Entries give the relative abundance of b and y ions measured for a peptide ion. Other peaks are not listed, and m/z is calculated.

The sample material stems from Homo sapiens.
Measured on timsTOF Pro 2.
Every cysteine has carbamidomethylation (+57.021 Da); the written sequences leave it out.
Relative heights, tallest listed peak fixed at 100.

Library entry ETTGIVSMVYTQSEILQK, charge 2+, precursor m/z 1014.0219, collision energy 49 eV
<peaks>
* 502.251 100 b5
* 389.167 64 b4
* 601.319 59 b6
* 688.351 39 b7
* 946.520 34 y8
* 630.382 33 y5
* 717.414 28 y6
* 819.392 28 b8
* 1426.725 28 y12
* 1109.584 27 y9
* 388.255 24 y3
* 845.473 22 y7
* 918.460 20 b9
* 501.340 19 y4
* 1208.652 8 y10
* 1525.793 8 y13
* 1339.693 7 y11
</peaks>

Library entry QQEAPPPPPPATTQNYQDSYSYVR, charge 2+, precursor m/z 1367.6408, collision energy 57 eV
<peaks>
* 386.167 100 b3
* 774.378 83 y6
* 845.415 70 b8
* 651.310 66 b6
* 437.251 65 y3
* 1312.653 41 b13
</peaks>

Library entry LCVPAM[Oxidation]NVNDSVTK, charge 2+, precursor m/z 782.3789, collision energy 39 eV
<peaks>
* 549.288 100 y5
* 762.399 96 y7
* 373.190 86 b3
* 1191.567 84 y11
* 1290.636 76 y12
* 876.442 64 y8
* 1094.515 63 y10
* 274.122 57 b2
* 434.261 44 y4
* 663.331 43 y6
</peaks>

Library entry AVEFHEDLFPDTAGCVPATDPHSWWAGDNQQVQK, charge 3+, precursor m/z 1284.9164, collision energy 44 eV
<peaks>
* 1088.505 100 b9
* 948.935 68 y16^2
* 502.298 67 y4
* 840.898 65 y14^2
* 987.485 57 y9
* 916.448 51 y8
* 898.411 48 y15^2
* 713.325 40 b6
* 1583.735 38 y13
* 1173.565 33 y10
</peaks>

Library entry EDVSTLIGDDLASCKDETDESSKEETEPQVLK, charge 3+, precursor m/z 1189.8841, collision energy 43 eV
<peaks>
* 814.467 100 y7
* 943.509 82 y8
* 344.145 65 b3
* 584.377 54 y5
* 1262.092 50 y22^2
* 1072.552 49 y9
* 359.265 40 y3
* 1287.679 40 y11
* 645.309 35 b6
* 982.453 28 y17^2
</peaks>

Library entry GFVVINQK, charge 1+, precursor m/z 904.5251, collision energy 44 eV
<peaks>
* 758.420 100 b7
* 304.166 98 b3
* 516.318 93 b5
* 389.214 75 y3
* 601.367 61 y5
* 630.361 58 b6
* 502.298 52 y4
* 403.234 38 b4
</peaks>

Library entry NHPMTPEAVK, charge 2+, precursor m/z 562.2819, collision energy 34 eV
<peaks>
* 872.455 100 y8
* 543.314 43 y5
* 775.402 36 y7
* 644.361 28 y6
* 252.109 25 b2
* 807.345 18 b7
* 317.218 15 y3
* 878.383 14 b8
* 581.250 13 b5
* 349.162 12 b3
* 480.202 9 b4
* 446.261 9 y4
* 977.451 6 b9
</peaks>

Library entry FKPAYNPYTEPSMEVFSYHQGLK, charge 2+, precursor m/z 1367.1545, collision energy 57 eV
<peaks>
* 832.431 100 y7
* 721.367 93 b6
* 979.500 51 y8
* 981.483 51 b8
* 1078.568 37 y9
* 1211.573 20 b10
</peaks>

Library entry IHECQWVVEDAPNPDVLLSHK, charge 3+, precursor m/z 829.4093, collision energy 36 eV
<peaks>
* 908.520 100 y8
* 854.361 93 b6
* 477.219 58 b7^2
* 484.288 54 y4
* 591.274 51 b9^2
* 767.399 46 y14^2
* 526.753 44 b8^2
* 1119.616 43 y10
* 1118.539 43 y19^2
* 560.311 42 y10^2
* 371.204 42 y3
* 648.788 41 b10^2
* 1022.563 39 y9
* 427.684 38 b6^2
* 454.764 38 y8^2
* 511.785 38 y9^2
* 717.865 38 y13^2
* 789.854 35 b13^2
* 953.430 34 b7
* 380.193 31 b3
* 668.282 31 b5
* 1434.722 31 y13
* 811.467 31 y7
* 816.933 29 y15^2
* 1296.568 26 b10
* 653.344 25 y12^2
* 1190.653 24 y11
* 597.372 22 y5
* 1052.498 22 b8
* 696.440 21 y6
* 1367.605 20 b11
* 1181.541 14 b9
* 684.306 14 b11^2
* 1305.680 14 y12
* 595.830 6 y11^2
</peaks>

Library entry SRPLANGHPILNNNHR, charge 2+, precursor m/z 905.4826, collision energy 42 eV
<peaks>
* 833.438 100 b8
* 977.528 68 y8
* 1498.787 61 b14
* 696.379 50 b7
* 1635.846 28 b15
</peaks>

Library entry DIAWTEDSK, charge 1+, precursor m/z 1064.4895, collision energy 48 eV
<peaks>
* 478.214 100 y4
* 579.262 91 y5
* 836.378 90 y7
* 765.341 73 y6
* 349.172 68 y3
* 831.352 50 b7
</peaks>

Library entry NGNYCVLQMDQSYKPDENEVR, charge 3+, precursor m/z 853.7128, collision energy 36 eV
<peaks>
* 1137.512 100 y18^2
* 926.431 92 y15^2
* 1055.980 81 y17^2
* 869.889 76 y14^2
* 493.749 69 y8^2
* 682.826 67 y11^2
* 975.965 63 y16^2
* 429.701 57 y7^2
* 986.490 43 y8
* 449.178 38 b4
* 805.859 38 y13^2
* 618.796 36 y10^2
* 1236.585 30 y10
* 949.420 29 b8
* 1195.487 28 b10
* 1223.044 28 y20^2
* 740.339 28 y12^2
* 858.395 25 y7
* 761.342 22 y6
* 1080.460 21 b9
* 708.277 19 b6
* 646.315 17 y5
* 1364.644 16 y11
* 609.209 15 b5
* 1194.533 8 y19^2
* 821.361 8 b7
</peaks>

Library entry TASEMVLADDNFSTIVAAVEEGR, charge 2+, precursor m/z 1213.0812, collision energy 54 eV
<peaks>
* 732.360 100 b7
* 619.276 92 b6
* 589.294 90 y5
* 731.368 69 y7
* 660.331 59 y6
* 830.437 54 y8
* 803.397 49 b8
* 490.226 45 y4
* 918.424 41 b9
* 520.207 39 b5
* 943.521 34 y9
* 361.183 33 y3
* 1033.451 33 b10
* 389.167 32 b4
* 1693.803 28 y16
* 1294.562 27 b12
* 1147.494 26 b11
* 1044.568 25 y10
* 1507.739 25 y14
* 1131.600 17 y11
* 1381.594 16 b13
* 1622.766 16 y15
* 1392.712 9 y13
* 1278.669 4 y12
</peaks>

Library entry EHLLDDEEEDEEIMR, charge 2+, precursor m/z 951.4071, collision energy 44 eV
<peaks>
* 981.416 100 b8
* 380.193 76 b3
* 608.304 74 b5
* 677.329 60 y5
* 921.398 42 y7
* 1409.537 40 y11
* 1225.485 38 b10
* 1294.510 36 y10
* 1179.483 28 y9
* 493.277 22 b4
* 1483.571 19 b12
</peaks>